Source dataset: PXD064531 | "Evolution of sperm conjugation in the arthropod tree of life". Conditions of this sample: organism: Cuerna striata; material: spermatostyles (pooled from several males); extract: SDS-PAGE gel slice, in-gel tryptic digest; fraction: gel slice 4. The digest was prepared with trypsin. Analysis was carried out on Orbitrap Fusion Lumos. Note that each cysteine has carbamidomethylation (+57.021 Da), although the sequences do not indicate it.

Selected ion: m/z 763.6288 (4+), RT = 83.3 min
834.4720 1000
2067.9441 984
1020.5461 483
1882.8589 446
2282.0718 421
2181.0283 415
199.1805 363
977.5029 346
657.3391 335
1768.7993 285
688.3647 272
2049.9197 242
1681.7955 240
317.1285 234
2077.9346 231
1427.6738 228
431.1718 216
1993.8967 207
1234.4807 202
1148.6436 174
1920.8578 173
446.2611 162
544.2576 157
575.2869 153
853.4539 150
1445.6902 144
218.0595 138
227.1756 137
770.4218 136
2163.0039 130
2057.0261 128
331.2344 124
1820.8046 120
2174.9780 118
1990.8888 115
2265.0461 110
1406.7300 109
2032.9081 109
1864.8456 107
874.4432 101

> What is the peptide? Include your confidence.
ILCGVNITLGQNSCDEEKWPYKDAIK (99%)

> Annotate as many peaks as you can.
a2 at 199.1805; internal CG at 218.0595; b2 at 227.1756; internal CGV at 317.1285; y3 at 331.2344; internal CGVN at 431.1718; y4 at 446.2611; b6 at 657.3391; internal PYKDAI at 688.3647; b7 at 770.4218; y7 at 834.4720; b8-18 at 853.4539; y8 at 1020.5461; y9 at 1148.6436; y11 at 1406.7300; y13 at 1681.7955; y15-18 at 1864.8456; y15 at 1882.8589; y16-17 at 1993.8967; y17-18 at 2049.9197; y17 at 2067.9441; y18-18 at 2163.0039; y18 at 2181.0283; y19-17 at 2265.0461; y19 at 2282.0718

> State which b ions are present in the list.
b2, b6 and b7.

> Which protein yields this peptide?
DJ-1/PfpI domain-containing protein (g.25156, A0A1B6FG62, Cuerna arida), residues 69 to 94.

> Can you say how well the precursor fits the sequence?
The error is +0.6 ppm relative to the theoretical m/z of 763.6283.